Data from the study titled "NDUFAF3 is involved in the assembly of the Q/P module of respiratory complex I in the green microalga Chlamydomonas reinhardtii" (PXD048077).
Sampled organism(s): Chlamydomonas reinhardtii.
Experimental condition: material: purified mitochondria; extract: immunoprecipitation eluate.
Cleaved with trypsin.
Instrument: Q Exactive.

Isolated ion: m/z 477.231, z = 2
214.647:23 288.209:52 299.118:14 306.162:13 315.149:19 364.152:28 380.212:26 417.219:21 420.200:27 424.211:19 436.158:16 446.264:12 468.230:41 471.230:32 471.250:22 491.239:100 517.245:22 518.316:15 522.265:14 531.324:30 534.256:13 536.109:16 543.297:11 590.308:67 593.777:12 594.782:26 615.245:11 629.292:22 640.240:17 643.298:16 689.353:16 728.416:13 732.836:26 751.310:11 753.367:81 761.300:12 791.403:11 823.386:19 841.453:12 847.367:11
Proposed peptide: EAYVANMR (firm)
Intensity explained: 38%; Backbone bonds with an ion: 5 of 7; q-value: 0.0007; Observed mass: 952.447 Da
Annotated peaks:
* 306.162 = y(2)
* 420.200 = y(3)
* 491.239 = y(4)
* 590.308 = y(5)
* 753.367 = y(6)
* 364.152 = b(3)
* 534.256 = b(5)
* 468.230 = parent-H2O²⁺